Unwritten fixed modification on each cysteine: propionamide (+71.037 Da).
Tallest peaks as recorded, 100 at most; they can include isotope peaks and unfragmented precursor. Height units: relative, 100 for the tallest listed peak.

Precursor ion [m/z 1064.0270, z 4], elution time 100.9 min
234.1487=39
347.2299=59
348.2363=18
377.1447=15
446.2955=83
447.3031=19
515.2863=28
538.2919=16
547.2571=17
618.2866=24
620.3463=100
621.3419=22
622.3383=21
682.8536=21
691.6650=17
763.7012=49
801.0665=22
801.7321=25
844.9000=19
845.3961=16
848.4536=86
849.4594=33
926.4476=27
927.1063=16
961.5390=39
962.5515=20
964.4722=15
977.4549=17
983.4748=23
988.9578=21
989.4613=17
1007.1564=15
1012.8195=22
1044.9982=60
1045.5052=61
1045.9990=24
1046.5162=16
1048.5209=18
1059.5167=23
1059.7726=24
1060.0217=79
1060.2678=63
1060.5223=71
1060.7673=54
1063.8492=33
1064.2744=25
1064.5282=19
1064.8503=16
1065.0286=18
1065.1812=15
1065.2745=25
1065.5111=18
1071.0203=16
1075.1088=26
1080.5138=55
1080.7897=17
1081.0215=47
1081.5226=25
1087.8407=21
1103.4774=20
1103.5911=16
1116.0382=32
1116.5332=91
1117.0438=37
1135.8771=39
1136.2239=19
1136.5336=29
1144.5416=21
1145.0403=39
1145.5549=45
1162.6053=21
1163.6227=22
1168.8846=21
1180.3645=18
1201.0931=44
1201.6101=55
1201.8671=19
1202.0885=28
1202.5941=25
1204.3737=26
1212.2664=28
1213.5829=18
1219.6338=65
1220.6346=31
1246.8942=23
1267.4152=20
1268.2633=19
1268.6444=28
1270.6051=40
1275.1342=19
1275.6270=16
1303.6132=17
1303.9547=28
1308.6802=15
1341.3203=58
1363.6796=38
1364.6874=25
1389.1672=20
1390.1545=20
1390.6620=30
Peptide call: FRPDMEEEEAKNLVSEAIAAGIFNDLGSGSNIDLCVISK
Estimated confidence: almost certain, 99%
Close rivals: none
Mods: only the fixed ones | Precursor error: +2.8 ppm | Bonds covered: 17 of 38 | Source protein: Proteasome subunit beta type-7 (PSMB7, Q99436) | Position in protein: 185-223 | Taxon: Homo sapiens | Measured neutral mass: 4252.079 Da
Marked peaks: 620.3463 (y5) | 848.4536 (y7) | 446.2955 (y4) | 1060.0217 (precursor-NH3^4 isotope) | 1060.5223 (precursor-NH3^4 3rd isotope) | 1219.6338 (y11) | 1060.2678 (precursor-NH3^4 2nd isotope) | 1045.5052 (b18^2 isotope) | 1044.9982 (b18^2) | 347.2299 (y3) | 1201.6101 (y11-H2O) | 1080.5138 (b19^2) | 1081.0215 (b19^2 isotope) | 1201.0931 (b22^2) | 1145.0403 (b21^2 isotope) | 961.5390 (y8) | 234.1487 (y2) | 1135.8771 (b32^3) | 1363.6796 (y13) | 849.4594 (y7 isotope) | 1116.0382 (b20^2) | 1220.6346 (y11 isotope) | 926.4476 (b25^3) | 1364.6874 (y13 isotope) | 1081.5226 (b19^2 2nd isotope) | 1045.9990 (b18^2 2nd isotope) | 1059.7726 (precursor-NH3^4) | 1059.5167 (precursor-H2O^4) | 801.0665 (b22^3) | 1144.5416 (b21^2) | 1162.6053 (y10) | 1389.1672 (b25^2) | 844.9000 (b14^2) | 447.3031 (y4 isotope) | 348.2363 (y3 isotope) | 538.2919 (y9^2) | 845.3961 (b14^2 isotope) | 377.1447 (FND internal)

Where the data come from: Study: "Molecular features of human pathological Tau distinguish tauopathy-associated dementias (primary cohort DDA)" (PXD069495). Sample origin: Homo sapiens. Proteins were proteolysed with trypsin. MS instrument: timsTOF Pro.